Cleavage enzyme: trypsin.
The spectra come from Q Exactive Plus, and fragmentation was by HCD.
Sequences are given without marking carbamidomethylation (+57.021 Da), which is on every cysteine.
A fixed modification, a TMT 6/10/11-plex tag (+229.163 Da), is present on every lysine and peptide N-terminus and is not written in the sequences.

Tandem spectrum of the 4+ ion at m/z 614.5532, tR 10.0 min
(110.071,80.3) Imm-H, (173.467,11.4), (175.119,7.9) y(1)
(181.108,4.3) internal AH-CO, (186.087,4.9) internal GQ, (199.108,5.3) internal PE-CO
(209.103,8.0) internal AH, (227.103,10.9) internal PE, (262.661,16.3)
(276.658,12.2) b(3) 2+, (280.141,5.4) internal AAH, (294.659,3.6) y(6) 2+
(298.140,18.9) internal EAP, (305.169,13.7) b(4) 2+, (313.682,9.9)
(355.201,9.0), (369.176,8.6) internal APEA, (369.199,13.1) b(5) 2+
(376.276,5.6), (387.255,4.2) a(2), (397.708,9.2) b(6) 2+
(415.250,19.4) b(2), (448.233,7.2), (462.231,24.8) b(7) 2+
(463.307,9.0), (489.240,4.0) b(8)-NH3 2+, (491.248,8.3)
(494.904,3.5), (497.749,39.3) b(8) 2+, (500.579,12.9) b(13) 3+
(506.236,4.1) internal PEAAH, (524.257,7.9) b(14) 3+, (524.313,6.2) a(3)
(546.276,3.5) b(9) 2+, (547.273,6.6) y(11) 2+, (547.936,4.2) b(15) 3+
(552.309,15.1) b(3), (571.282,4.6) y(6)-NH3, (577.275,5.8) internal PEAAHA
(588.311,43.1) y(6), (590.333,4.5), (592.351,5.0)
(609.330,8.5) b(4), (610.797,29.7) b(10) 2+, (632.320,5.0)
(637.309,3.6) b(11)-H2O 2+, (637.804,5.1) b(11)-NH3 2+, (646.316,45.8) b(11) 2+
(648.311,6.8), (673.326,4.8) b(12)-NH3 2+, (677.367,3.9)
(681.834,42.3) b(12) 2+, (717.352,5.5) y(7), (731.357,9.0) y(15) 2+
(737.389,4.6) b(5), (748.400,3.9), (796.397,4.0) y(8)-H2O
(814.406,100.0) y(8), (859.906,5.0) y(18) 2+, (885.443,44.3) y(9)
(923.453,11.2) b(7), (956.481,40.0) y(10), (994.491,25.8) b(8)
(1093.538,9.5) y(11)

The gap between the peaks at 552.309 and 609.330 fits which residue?
The difference is 57.021, which corresponds to glycine (G), residue mass 57.021.

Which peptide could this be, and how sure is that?
GQHGQGEAPEAAHAAPEPSSAAR, 0.99

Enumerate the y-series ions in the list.
y1, y6, y7, y8, y9, y10, y11, y15 and y18.

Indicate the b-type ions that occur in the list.
b2, b3, b4, b5, b6, b7, b8, b9, b10, b11, b12, b13, b14 and b15.

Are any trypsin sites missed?
Count: 0.